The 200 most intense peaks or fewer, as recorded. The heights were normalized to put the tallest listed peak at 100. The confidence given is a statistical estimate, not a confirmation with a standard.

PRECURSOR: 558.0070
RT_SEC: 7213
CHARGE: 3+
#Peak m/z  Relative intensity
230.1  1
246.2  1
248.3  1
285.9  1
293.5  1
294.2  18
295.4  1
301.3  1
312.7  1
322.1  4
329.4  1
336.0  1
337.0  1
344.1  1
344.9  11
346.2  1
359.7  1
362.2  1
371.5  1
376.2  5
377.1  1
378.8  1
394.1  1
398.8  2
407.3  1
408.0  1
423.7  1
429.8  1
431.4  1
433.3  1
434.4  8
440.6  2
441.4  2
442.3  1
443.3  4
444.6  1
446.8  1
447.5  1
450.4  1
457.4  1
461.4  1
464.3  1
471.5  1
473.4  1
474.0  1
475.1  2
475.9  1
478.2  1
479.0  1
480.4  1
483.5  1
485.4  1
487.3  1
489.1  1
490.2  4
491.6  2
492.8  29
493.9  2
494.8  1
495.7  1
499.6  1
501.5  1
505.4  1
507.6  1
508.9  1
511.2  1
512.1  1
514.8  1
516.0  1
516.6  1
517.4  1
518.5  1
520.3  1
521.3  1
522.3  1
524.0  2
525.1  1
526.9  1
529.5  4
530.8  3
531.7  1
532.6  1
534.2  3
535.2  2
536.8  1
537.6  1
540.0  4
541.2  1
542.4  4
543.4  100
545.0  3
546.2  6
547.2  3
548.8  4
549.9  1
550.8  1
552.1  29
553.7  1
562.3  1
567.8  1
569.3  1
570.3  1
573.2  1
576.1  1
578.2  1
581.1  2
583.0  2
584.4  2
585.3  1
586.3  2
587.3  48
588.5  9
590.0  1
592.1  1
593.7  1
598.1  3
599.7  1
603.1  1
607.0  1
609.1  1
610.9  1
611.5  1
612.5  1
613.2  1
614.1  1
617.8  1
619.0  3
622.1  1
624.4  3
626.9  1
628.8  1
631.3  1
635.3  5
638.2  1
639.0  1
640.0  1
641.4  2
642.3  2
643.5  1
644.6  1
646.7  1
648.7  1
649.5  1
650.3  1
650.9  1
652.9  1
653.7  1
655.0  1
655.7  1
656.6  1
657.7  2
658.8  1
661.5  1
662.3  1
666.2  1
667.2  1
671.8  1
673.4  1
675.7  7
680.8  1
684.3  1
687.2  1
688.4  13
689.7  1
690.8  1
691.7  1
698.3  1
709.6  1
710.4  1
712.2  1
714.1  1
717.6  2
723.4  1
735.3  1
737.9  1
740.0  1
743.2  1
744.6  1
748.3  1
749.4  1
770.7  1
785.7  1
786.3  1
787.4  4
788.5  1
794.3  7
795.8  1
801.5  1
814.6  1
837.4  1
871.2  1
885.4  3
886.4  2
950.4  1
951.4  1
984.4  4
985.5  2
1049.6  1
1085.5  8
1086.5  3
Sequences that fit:
  (tmt)-LEGLATAVTPNK(tmt) [near certain]
Modified residues: a TMT 6/10/11-plex tag on the N-terminus and a TMT 6/10/11-plex tag on K12; Elemental formula: C69[13C]8H132N16[15N]2O22; Calculated monoisotopic mass: 1670.9973 Da; Mass error: +1.1 ppm; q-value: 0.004; Species: Mus musculus; Precursor neutral mass: 1670.999 Da; Order not fixed by the main ion series: L1-A7
Peak assignments: 294.2: y3++; 344.9: y4++; 376.2: y1; 377.1: y1 iso1; 398.8: b6-H2O++; 434.4: b7-H2O++; 443.3: b7++; 490.2: y2; 492.8: b8++; 534.2: b9-H2O++; 543.4: b9++; 552.1: prec-H2O+++; 587.3: y3; 588.5: y3 iso1; 624.4: b4-H2O; 688.4: y4; 787.4: y5; 788.5: y5 iso1; 885.4: b7; 984.4: b8; 985.5: b8 iso1; 1085.5: b9; 1086.5: b9 iso1

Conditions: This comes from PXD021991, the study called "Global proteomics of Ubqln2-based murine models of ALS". The study's record names Homo sapiens and Mus musculus. Sample conditions: material: hippocampus; tmt channels: Ubqln2 knockout and wild type littermates mixed; method: TMT10-plex SPS-MS3, Orbitrap Fusion; fraction: 3. Proteins were subjected to digestion with trypsin. Acquired with CID fragmentation. Expect fragment mass errors of up to 0.5 m/z.